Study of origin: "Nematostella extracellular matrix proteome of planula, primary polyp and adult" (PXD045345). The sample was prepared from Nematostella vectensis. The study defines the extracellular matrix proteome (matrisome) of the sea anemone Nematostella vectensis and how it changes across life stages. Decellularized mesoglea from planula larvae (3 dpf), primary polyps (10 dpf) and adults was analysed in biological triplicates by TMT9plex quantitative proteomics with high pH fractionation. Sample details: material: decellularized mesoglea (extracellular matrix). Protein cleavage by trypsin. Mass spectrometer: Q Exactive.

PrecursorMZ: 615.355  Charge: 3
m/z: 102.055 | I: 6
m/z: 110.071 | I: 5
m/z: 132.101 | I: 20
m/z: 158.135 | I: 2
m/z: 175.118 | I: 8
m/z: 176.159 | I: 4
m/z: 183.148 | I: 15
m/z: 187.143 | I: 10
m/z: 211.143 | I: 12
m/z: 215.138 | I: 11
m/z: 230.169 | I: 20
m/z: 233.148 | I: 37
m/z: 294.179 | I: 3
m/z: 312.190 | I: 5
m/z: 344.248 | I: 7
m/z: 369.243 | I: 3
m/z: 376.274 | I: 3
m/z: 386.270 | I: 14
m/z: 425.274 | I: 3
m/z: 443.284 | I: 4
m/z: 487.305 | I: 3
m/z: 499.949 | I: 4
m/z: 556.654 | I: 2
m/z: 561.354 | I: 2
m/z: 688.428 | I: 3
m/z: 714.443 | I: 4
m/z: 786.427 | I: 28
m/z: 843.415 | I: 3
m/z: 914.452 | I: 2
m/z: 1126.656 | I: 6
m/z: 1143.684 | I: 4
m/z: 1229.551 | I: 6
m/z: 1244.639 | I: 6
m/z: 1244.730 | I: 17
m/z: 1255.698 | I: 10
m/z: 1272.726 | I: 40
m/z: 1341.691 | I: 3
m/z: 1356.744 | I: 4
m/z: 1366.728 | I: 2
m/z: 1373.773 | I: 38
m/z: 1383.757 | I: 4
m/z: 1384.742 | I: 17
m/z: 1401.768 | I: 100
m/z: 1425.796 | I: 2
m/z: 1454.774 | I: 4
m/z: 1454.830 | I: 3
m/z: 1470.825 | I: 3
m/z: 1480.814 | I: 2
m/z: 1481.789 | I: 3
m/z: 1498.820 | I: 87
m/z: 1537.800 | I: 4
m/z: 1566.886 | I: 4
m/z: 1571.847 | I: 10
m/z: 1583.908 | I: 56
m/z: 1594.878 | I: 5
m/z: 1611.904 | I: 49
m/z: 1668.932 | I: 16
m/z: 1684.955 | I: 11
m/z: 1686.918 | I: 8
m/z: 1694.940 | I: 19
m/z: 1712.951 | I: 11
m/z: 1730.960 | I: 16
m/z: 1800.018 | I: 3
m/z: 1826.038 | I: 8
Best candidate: [+229.1629]-RPTSDK[+229.1629]EEPLTL (99%)
Mods: a TMT 6/10/11-plex tag on the N-terminus and a TMT 6/10/11-plex tag on K6; Calculated monoisotopic mass: 1843.0457 Da; Intensity explained: 80%; Cleavages seen: 8 of 11; Protein match: Calponin-homology (CH) domain-containing protein (NEMVEDRAFT_v1g239614, A7RNL3); Protein positions: 2547-2558; Cleavage: one end was not made by the enzyme; Order not fixed by the main ion series: P2-D5
Matched peaks: 102.06: immonium E, 132.10: y1, 183.15: internal PL-CO, 211.14: internal PL, 215.14: y2-H2O, 230.17: whole tag, 233.15: y2, 294.18: internal PLT-H2O, 312.19: internal PLT, 386.27: b1, 425.27: y4-H2O, 443.28: y4, 487.31: internal K[+229.1629]E, 786.43: b5, 1126.66: b6-NH3, 1143.68: b6, 1244.73: a7, 1255.70: b7-NH3, 1272.73: b7, 1373.77: a8, 1383.76: b8-H2O, 1384.74: b8-NH3, 1401.77: b8, 1470.83: a9, 1480.81: b9-H2O, 1481.79: b9-NH3, 1498.82: b9, 1583.91: a10, 1594.88: b10-NH3, 1611.90: b10, 1684.96: a11, 1694.94: b11-H2O, 1712.95: b11